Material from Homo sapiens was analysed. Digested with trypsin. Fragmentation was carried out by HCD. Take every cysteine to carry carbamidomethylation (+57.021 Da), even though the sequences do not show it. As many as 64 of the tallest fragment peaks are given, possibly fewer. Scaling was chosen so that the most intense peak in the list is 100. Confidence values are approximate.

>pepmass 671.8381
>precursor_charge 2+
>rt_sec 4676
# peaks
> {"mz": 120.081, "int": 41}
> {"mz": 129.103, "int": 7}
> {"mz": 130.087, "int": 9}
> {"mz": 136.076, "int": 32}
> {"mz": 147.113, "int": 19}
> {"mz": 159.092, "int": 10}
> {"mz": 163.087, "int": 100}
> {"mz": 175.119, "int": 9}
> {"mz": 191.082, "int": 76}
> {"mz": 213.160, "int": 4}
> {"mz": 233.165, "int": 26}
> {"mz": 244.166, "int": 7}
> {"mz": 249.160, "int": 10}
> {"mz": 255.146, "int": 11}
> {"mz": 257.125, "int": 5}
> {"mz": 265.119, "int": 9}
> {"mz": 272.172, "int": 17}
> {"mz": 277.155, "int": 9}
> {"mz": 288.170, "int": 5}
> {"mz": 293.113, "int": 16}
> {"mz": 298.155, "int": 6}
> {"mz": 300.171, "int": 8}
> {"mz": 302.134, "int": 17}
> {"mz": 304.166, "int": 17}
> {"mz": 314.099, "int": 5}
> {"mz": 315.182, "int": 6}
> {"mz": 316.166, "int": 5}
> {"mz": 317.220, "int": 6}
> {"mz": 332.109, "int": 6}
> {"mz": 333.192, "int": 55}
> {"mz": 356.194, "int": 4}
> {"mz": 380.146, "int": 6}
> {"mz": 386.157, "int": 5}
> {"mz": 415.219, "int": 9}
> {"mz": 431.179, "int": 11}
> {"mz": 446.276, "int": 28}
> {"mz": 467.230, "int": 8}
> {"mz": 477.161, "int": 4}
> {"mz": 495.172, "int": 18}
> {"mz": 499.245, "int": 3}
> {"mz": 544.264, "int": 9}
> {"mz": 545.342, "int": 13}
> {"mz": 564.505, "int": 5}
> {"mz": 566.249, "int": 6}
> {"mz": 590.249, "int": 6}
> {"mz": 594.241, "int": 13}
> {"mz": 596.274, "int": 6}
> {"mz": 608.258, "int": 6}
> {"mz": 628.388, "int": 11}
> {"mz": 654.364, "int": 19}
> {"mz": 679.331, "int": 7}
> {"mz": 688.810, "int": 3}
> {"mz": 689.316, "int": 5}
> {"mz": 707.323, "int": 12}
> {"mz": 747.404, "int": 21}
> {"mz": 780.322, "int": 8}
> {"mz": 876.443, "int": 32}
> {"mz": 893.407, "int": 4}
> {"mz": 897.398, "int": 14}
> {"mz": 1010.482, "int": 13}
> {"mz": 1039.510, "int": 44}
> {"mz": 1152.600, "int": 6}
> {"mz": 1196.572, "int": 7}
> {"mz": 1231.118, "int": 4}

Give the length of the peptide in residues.
The peptide is 10 residues long.

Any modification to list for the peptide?
Yes, it is modified: carbamylation on the N-terminus.

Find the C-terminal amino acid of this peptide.
The residue is lysine (K).

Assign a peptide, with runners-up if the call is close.
[Carbamyl]-FIYESDVLWK
Certainty: almost certain

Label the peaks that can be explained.
imm(F) at 120.08 | y1-H2O+ at 129.10 | y1-NH3+ at 130.09 | imm(Y) at 136.08 | y1+ at 147.11 | imm(W) at 159.09 | a1+ at 163.09 | b1+ at 191.08 | int VL at 213.16 | int IY-CO at 249.16 | int YE-CO at 265.12 | int IY at 277.16 | int YE at 293.11 | int LW at 300.17 | int SDV at 302.13 | b2+ at 304.17 | int ESD-H2O at 314.10 | y2-H2O+ at 315.18 | y2-NH3+ at 316.17 | int ESD at 332.11 | y2+ at 333.19 | int YES at 380.15 | int SDVL at 415.22 | int ESDV at 431.18 | y3+ at 446.28 | b3+ at 467.23 | int YESD at 495.17 | y4+ at 545.34 | b4+ at 596.27 | y6+ at 747.40 | b6-H2O+ at 780.32 | y7+ at 876.44 | b7+ at 897.40 | b8+ at 1010.48 | y8+ at 1039.51 | y9+ at 1152.60 | b9+ at 1196.57

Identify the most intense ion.
m/z 163.087 represents a1+, namely the first residue (F), charge 1+, minus CO.

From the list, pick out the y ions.
y1, y2, y3, y4, y6, y7, y8 and y9.

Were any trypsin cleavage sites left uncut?
It has none.

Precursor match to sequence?
From the calculated m/z, 671.8375, an error of +0.9 ppm follows.